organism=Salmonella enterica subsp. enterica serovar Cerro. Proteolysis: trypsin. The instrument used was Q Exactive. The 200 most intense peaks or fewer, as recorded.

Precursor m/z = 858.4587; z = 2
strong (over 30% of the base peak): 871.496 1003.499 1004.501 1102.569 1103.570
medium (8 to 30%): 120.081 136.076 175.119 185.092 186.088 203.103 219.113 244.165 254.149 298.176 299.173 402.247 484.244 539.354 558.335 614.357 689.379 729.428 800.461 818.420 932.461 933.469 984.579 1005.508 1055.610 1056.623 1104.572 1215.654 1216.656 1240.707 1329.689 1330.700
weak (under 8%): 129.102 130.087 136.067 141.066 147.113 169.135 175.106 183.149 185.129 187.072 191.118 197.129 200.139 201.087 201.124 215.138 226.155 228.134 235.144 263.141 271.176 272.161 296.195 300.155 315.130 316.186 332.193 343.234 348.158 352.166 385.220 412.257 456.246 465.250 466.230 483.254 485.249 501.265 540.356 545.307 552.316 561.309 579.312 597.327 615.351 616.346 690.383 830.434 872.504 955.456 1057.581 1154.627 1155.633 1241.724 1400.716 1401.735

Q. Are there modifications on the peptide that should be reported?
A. None.

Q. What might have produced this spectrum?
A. TTLANIVANEMGVNLR
Est. probability: 99%

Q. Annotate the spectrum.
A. 175.106 = a2; 175.119 = y1; 185.092 = b2-H2O; 185.129 = internal LA; 186.088 = internal AN; 197.129 = internal TL-H2O; 200.139 = internal NI-CO; 203.103 = b2; 215.138 = internal TL; 228.134 = internal NI; 271.176 = y2-NH3; 298.176 = b3-H2O; 299.173 = internal LAN; 315.130 = internal ANE; 316.186 = b3; 385.220 = y3-NH3; 402.247 = y3; 412.257 = internal LANI; 483.254 = b5-H2O; 484.244 = b5-NH3; 485.249 = b5-NH3+i; 501.265 = b5; 558.335 = y5; 597.327 = b6-NH3; 614.357 = b6; 689.379 = y6; 690.383 = y6+i; 818.420 = y7; 932.461 = y8; 933.469 = y8+i; 1003.499 = y9; 1004.501 = y9+i; 1005.508 = y9+2i; 1102.569 = y10; 1103.570 = y10+i; 1104.572 = y10+2i; 1215.654 = y11; 1216.656 = y11+i; 1329.689 = y12; 1330.700 = y12+i; 1400.716 = y13
Likely co-fragmented peptide: EGIYVTGFFYPVVPK [z=2] - 147.113 = y1; 187.072 = b2; 244.165 = y2; 300.155 = b3; 343.234 = y3; 539.354 = y5; 1154.627 = y10